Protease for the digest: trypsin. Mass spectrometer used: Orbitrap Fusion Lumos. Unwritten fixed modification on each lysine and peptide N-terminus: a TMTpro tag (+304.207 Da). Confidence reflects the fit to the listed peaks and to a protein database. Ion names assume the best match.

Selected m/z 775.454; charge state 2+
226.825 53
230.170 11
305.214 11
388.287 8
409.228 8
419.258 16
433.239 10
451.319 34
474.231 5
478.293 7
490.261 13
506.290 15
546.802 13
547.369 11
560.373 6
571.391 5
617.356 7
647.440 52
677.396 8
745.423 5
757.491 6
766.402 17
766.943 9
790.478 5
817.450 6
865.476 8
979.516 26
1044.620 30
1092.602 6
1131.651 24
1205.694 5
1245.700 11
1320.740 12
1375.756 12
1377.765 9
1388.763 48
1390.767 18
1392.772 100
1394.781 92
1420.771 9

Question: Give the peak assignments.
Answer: 571.39 = y5, 1044.62 = y9, 1131.65 = y10 +S, 419.26 = b1 +N, 506.29 = b2 +S, 766.40 = b4 +PY, 865.48 = b5 +V, 979.52 = b6 +N, 1092.60 = b7 +I, 1205.69 = b8 +L, 478.29 = a2, 766.94 = prec-17^2+, 474.23 = PYVN internal, 305.21 = tag ion

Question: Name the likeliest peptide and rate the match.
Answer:
1) NSPYVNILVAR (99%)

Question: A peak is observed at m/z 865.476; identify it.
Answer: The ion b5 gives the peak at m/z 865.476; it corresponds to the first 5 residues (NSPYV), charge 1+.

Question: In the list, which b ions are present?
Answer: b1, b2, b4, b5, b6, b7 and b8.

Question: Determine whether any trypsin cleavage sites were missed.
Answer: None.